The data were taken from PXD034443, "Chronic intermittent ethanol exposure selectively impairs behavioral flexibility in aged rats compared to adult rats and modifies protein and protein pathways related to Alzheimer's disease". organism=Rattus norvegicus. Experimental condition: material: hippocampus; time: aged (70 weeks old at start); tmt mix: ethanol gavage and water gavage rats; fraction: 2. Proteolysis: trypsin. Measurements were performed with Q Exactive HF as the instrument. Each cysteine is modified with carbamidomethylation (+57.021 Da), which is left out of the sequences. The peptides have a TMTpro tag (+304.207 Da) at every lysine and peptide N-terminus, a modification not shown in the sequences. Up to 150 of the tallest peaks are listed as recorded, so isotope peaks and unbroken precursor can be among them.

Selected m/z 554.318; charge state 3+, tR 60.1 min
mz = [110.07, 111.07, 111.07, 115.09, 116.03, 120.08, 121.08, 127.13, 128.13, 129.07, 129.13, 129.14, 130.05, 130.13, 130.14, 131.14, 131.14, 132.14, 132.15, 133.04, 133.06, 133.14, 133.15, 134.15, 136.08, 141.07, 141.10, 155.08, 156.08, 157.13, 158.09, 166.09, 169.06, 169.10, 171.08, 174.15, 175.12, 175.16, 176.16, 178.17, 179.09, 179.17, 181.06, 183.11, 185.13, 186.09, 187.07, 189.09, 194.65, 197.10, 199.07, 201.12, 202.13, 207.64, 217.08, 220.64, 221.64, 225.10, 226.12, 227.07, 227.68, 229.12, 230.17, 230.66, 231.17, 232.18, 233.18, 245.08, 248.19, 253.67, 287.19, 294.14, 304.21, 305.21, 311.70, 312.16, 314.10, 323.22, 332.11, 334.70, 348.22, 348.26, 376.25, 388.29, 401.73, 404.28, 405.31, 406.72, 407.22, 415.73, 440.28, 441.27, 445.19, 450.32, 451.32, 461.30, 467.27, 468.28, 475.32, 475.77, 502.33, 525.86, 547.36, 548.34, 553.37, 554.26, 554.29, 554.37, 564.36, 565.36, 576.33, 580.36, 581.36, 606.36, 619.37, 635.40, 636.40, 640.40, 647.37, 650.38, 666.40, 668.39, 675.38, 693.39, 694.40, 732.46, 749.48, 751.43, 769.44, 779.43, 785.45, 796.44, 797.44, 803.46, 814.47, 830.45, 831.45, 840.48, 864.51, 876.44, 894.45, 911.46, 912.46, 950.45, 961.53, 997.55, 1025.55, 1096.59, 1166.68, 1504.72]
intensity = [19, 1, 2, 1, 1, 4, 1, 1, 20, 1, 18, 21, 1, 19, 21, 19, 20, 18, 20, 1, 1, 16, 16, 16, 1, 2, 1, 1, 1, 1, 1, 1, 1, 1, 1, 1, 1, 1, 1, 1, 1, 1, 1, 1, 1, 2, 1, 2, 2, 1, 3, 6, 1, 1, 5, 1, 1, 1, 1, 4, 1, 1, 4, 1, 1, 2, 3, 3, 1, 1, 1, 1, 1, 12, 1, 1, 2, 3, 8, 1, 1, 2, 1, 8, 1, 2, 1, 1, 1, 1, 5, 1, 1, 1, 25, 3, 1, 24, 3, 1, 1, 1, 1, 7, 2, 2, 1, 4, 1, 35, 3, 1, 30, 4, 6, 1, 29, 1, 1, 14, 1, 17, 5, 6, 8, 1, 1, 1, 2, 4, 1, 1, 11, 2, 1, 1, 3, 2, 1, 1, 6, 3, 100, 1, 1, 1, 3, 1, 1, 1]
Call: YLSEDIANK [99%]
Calculated monoisotopic mass: 1659.9329 Da | Backbone bonds with an ion: 8 of 8 | From protein: 2-hydroxyacylsphingosine 1-beta-galactosyltransferase (Ugt8, Q09426) | Protein positions: 299-307 | Organism: Rattus norvegicus | Precursor neutral mass: 1659.932 Da | Order not shown by the fragments: none
Annotation: 912.46 (b_5), 565.36 (y_2), 581.36 (b_2), 636.40 (y_3), 451.32 (y_1), 468.28 (b_1), 129.14 (reporter ion), 130.14 (reporter ion), 132.15 (reporter ion), 131.14 (reporter ion), 128.13 (reporter ion), 131.14 (reporter ion), 130.13 (reporter ion), 129.13 (reporter ion), 132.14 (reporter ion), 668.39 (b_3), 134.15 (reporter ion), 133.14 (reporter ion), 133.15 (reporter ion), 650.38 (b_3-H2O), 305.21 (cleaved tag), 797.44 (b_4), 332.11 (internal SED), 548.34 (y_2-NH3), 894.45 (b_5-H2O), 619.37 (y_3-NH3), 201.12 (internal LS), 217.08 (internal SE), 440.28 (a_1), 779.43 (b_4-H2O), 227.07 (internal ED-H2O), 199.07 (internal SE-H2O), 245.08 (internal ED), 1025.55 (b_6), 314.10 (internal SED-H2O), 769.44 (a_4), 189.09 (internal SE-CO), 186.09 (internal AN), 749.48 (y_4), 640.40 (a_3), 157.13 (internal IA-CO), 136.08 (Y immonium), 229.12 (internal DI), 445.19 (internal LSED), 183.11 (internal LS-H2O), 997.55 (a_6), 864.51 (y_5), 185.13 (internal IA), 1096.59 (b_7), 158.09 (internal AN-CO), 127.13 (reporter ion), 732.46 (y_4-NH3), 202.13 (internal LS isotope)